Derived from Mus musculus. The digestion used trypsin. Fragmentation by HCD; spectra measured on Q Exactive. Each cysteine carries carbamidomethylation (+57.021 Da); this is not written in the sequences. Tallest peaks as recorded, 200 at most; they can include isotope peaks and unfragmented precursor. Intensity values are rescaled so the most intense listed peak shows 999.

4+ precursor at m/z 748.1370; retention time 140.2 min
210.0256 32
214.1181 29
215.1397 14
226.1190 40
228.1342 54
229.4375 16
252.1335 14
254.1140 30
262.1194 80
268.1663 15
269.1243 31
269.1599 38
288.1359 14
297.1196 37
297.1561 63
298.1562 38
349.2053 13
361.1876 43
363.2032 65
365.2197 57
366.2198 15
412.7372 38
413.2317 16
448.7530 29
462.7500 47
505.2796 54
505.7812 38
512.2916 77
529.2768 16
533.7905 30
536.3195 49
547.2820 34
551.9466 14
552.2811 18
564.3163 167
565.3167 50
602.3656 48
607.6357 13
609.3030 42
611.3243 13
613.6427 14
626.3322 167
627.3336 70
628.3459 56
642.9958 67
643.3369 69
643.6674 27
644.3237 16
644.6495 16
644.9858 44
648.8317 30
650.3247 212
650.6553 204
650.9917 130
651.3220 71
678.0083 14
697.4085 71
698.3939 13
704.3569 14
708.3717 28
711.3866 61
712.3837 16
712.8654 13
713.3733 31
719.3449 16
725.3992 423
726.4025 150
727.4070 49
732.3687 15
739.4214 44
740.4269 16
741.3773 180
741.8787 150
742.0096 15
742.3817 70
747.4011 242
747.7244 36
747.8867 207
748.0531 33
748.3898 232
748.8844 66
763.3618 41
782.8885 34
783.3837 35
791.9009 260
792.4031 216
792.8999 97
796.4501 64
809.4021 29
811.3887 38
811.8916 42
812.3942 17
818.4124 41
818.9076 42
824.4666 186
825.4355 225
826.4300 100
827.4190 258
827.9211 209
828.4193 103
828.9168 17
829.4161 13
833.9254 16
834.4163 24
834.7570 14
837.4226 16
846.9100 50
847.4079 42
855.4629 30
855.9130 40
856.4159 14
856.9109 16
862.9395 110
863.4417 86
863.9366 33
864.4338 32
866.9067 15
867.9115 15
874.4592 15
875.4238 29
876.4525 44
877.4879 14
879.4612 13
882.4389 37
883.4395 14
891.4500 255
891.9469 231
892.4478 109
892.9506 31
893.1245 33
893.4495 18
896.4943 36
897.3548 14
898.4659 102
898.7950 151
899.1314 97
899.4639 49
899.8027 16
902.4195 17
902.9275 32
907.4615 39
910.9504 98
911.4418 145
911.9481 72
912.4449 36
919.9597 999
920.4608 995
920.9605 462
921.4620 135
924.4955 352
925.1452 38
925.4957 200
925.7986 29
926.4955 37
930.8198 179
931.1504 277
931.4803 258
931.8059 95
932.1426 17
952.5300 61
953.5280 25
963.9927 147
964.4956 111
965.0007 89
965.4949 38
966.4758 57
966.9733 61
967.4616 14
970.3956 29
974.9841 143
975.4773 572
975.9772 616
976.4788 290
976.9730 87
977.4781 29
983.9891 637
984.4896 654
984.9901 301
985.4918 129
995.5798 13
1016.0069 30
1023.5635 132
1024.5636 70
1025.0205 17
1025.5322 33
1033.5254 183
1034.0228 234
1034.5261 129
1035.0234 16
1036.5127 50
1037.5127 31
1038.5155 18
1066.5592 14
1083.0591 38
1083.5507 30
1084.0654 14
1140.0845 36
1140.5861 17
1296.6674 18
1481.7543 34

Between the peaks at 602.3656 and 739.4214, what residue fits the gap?
Subtraction gives 137.0558, which matches the residue mass of histidine (H) (137.0589).

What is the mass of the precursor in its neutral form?
Result 2988.519 Da; calc: (m/z − 1.00728) × 4.

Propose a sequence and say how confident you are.
#1 AGAPPGLFNVVQGGAATGQFLCHHREVAK (0.99)

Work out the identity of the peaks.
m/z 919.9597: y17^2+
m/z 920.4608: y17^2+ M+1
m/z 984.4896: y18^2+ M+1
m/z 983.9891: y18^2+
m/z 975.9772: y18-NH3^2+ M+1
m/z 975.4773: y18-NH3^2+
m/z 920.9605: y17^2+ M+2
m/z 924.4955: b10
m/z 984.9901: y18^2+ M+2
m/z 976.4788: y18-NH3^2+ M+2
m/z 931.1504: y26^3+ M+1
m/z 791.9009: y13^2+
m/z 931.4803: y26^3+ M+2
m/z 827.4190: y14^2+
m/z 891.4500: y16^2+
m/z 1034.0228: y19^2+ M+1
m/z 891.9469: y16^2+ M+1
m/z 825.4355: b9
m/z 792.4031: y13^2+ M+1
m/z 827.9211: y14^2+ M+1
m/z 925.4957: b10 M+1
m/z 1033.5254: y19^2+
m/z 741.3773: y12^2+
m/z 930.8198: y26^3+
m/z 626.3322: int. PPGLFN
m/z 564.3163: b7
m/z 898.7950: y25^3+ M+1
m/z 741.8787: y12^2+ M+1
m/z 911.4418: y17-NH3^2+
m/z 974.9841: y18-H2O^2+
m/z 921.4620: y17^2+ M+3
m/z 1023.5635: b11
m/z 1034.5261: y19^2+ M+2
m/z 985.4918: y18^2+ M+3
m/z 862.9395: y15^2+
m/z 892.4478: y16^2+ M+2
m/z 828.4193: y14^2+ M+2
m/z 898.4659: y25^3+
m/z 910.9504: y17-H2O^2+
m/z 792.8999: y13^2+ M+2
m/z 899.1314: y25^3+ M+2
m/z 976.9730: y18-NH3^2+ M+3
m/z 863.4417: y15^2+ M+1
m/z 262.1194: int. FN
m/z 512.2916: int. PPGLF
m/z 911.9481: y17-NH3^2+ M+1
m/z 627.3336: int. PPGLFN M+1
m/z 742.3817: y12^2+ M+2
m/z 1024.5636: b11 M+1
m/z 297.1561: b4
m/z 711.3866: b8
m/z 365.2197: int. PPGL
m/z 628.3459: int. PGLFNV
m/z 228.1342: int. VQ
m/z 565.3167: b7 M+1
m/z 1036.5127: y8
m/z 536.3195: a7
m/z 899.4639: y25^3+ M+3
m/z 602.3656: y5
m/z 739.4214: y6
m/z 361.1876: int. FNV
m/z 818.9076: y14-H2O^2+ M+1
m/z 818.4124: y14-H2O^2+
m/z 226.1190: int. GAP
m/z 907.4615: b10-NH3
m/z 1083.0591: y20^2+
m/z 269.1599: a4
m/z 926.4955: b10 M+2
m/z 882.4389: y16-H2O^2+
m/z 1140.0845: y21^2+
m/z 912.4449: y17-NH3^2+ M+2
m/z 783.3837: y13-H2O^2+ M+1
m/z 782.8885: y13-H2O^2+
m/z 1481.7543: y12
m/z 863.9366: y15^2+ M+2
m/z 864.4338: y15^2+ M+3
m/z 892.9506: y16^2+ M+3
m/z 1037.5127: y8 M+1
m/z 648.8317: y10^2+
m/z 214.1181: int. NV
m/z 552.2811: y14^3+ M+1
m/z 1038.5155: y8 M+2
m/z 1296.6674: y10
m/z 828.9168: y14^2+ M+3
m/z 1025.0205: y19-NH3^2+
m/z 1140.5861: y21^2+ M+1
m/z 1035.0234: y19^2+ M+3
m/z 529.2768: int. PGLFN
m/z 712.3837: b8 M+1
m/z 740.4269: y6 M+1
m/z 366.2198: int. PPGL M+1
m/z 268.1663: int. PGL
m/z 732.3687: y12-H2O^2+
m/z 613.6427: y17^3+
m/z 551.9466: y14^3+
m/z 704.3569: y11-NH3^2+
m/z 252.1335: int. PPG
m/z 712.8654: y11^2+